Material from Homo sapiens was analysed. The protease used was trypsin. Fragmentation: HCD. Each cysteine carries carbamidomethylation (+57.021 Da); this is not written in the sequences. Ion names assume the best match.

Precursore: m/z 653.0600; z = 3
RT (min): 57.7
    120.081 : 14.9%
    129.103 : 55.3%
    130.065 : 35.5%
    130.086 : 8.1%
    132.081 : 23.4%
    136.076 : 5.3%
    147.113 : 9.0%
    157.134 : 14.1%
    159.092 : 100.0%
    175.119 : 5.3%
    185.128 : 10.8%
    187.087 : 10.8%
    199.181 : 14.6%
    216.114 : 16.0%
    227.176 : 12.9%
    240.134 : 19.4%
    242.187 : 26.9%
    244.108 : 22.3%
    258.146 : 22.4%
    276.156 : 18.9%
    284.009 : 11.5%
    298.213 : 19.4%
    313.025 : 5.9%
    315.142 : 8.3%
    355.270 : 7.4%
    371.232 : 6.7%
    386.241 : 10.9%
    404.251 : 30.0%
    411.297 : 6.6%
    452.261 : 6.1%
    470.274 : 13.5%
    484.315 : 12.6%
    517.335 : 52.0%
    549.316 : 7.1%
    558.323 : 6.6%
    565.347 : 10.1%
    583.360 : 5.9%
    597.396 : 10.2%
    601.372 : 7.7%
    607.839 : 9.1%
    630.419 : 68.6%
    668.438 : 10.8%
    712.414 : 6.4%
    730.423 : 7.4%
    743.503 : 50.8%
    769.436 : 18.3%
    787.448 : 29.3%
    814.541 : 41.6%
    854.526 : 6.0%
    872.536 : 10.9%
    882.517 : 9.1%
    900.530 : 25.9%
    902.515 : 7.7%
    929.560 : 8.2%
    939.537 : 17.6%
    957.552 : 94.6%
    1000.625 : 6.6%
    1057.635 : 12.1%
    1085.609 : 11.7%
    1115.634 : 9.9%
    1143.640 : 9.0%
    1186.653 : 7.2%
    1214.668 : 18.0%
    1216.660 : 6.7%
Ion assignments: imm(F) 120.081; y1-H2O 129.103; y1-NH3 130.086; y1 147.113; internal-AL-CO 157.134; imm(W) 159.092; internal-AL 185.128; internal-II-CO 199.181; internal-GW-CO 216.114; internal-II 227.176; internal-LK 242.187; internal-GW 244.108; y2-H2O 258.146; y2 276.156; internal-AII 298.213; internal-ILK 355.270; internal-LKE 371.232; y3-H2O 386.241; y3 404.251; internal-AIIL 411.297; b4-H2O 452.261; b4 470.274; internal-ILKE 484.315; y4 517.335; b5-H2O 565.347; b5 583.360; b11^2 607.839; y5 630.419; b6-H2O 712.414; b6 730.423; y6 743.503; b7-H2O 769.436; b7 787.448; y7 814.541; a8 872.536; b8-H2O 882.517; b8 900.530; a9 929.560; b9-H2O 939.537; b9 957.552; y8 1000.625; y9 1057.635; a10 1115.634; b10 1143.640; b11 1214.668
Assignment: EALRIFGLGWAIILKEK
Confidence in the match: almost certain
Formula: C94H153N23O22; Precursor mass error: +1.1 ppm; Protein match: F-box only protein 15 (FBXO15, Q8NCQ5); Organism: Homo sapiens; Order not fixed by the main ion series: E1-R4